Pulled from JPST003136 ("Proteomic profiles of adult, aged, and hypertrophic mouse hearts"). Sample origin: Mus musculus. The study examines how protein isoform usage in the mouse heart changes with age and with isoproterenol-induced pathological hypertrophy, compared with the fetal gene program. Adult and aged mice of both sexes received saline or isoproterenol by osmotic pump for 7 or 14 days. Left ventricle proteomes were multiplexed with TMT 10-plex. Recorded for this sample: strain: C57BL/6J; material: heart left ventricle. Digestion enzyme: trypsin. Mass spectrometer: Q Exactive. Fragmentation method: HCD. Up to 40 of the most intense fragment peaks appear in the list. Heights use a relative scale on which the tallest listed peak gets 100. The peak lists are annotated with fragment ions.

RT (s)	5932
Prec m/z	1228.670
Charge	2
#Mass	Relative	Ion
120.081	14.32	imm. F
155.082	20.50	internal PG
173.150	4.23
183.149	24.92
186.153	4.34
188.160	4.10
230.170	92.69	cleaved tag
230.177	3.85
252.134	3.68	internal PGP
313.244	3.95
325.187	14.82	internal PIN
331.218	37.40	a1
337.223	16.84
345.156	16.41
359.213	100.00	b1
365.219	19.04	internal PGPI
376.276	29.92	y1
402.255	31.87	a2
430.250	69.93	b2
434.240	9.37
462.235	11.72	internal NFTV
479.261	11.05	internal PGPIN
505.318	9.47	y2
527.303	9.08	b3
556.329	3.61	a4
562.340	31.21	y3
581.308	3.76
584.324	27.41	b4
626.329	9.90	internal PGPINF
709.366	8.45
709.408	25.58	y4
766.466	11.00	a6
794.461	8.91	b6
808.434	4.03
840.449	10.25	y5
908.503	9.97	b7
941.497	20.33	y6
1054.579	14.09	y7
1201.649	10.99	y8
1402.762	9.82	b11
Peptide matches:
#1 (+229.16)-EAPGPINFTVFLTMFGEK(+229.16) (prob. 99%)
Formula: C110[13C]8H180N22[15N]2O30S
Calculated mass: 2455.3227 Da
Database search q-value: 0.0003
Measured neutral mass: 2455.325 Da
Stretches of unproven order: P5-I6, F8-V10